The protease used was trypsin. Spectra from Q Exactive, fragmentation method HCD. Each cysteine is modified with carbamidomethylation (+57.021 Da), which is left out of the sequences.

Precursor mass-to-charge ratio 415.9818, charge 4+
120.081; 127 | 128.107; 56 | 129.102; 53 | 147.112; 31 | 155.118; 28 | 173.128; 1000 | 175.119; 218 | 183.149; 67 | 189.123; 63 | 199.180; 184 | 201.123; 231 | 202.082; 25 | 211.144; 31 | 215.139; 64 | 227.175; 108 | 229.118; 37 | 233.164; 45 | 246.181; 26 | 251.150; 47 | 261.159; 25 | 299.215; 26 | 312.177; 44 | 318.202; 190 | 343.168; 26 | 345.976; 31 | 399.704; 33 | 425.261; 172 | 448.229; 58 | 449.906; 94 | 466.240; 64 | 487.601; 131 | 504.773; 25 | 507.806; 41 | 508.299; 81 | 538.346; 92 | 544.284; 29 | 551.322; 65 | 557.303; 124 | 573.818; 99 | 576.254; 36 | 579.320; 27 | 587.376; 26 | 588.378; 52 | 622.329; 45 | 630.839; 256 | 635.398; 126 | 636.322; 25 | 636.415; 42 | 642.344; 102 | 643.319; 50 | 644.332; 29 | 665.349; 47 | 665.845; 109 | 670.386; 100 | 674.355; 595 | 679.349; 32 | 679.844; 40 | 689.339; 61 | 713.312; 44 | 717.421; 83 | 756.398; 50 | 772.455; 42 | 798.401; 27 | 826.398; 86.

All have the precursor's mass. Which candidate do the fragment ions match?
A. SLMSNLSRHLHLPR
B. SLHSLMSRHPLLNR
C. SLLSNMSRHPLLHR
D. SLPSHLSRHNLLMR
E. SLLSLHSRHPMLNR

Best fit: C
Series b and y, matched ions: 7 for A, 3 for B, 14 for C, 3 for D and 6 for E.

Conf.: secure, 99%
Peak annotations: {"175.119": "y1", "312.177": "y2", "425.261": "y3", "538.346": "y4", "635.398": "y5", "318.202": "y5^2+", "772.455": "y6", "508.299": "y8^2+", "573.818": "y9^2+", "630.839": "y10^2+", "674.355": "y11^2+", "449.906": "y11^3+", "487.601": "y12^3+", "201.123": "b2", "622.329": "y10-NH3^2+", "665.349": "y11-H2O^2+", "665.845": "y11-NH3^2+", "173.128": "a2", "183.149": "internal PL-CO", "199.180": "internal LL-CO", "202.082": "internal SN", "211.144": "internal PL", "227.175": "internal LL", "251.150": "internal LH"}